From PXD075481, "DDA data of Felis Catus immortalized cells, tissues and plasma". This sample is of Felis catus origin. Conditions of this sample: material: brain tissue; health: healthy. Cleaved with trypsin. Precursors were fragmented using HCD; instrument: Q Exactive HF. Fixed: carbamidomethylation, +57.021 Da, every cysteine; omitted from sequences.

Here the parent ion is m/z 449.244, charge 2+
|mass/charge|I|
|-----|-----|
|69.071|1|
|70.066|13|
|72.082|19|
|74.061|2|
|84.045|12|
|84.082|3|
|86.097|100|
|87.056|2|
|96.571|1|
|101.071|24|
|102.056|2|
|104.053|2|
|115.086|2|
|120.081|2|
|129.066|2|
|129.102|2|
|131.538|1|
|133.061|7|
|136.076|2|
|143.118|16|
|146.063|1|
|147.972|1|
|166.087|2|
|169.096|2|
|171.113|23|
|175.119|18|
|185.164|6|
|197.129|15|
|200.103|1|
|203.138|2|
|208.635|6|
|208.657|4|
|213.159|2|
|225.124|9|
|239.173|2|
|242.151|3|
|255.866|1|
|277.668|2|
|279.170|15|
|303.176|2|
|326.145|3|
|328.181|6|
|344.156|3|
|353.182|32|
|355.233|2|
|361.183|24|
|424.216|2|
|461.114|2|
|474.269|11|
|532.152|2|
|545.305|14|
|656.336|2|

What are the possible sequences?
#1 (-17.03)-QLQAIGER	0.98

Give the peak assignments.
175.119 (y1); 361.183 (y3); 474.269 (y4); 545.305 (y5); 225.124 (b2); 353.182 (b3); 424.216 (b4); 344.156 (y3-NH3); 656.336 (y6-NH3); 328.181 (y6-H2O++); 84.045 (a1); 197.129 (a2); 143.118 (int IG-CO); 171.113 (int IG); 200.103 (int QA); 242.151 (int LQ); 86.097 (immonium L/I); 101.071 (immonium Q); 102.056 (immonium E)

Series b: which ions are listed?
b2, b3 and b4.

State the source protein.
WASH complex subunit 1 (WASHC1, A0ABI7Z118), residues 99 to 106.

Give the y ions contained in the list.
y1, y3, y4 and y5.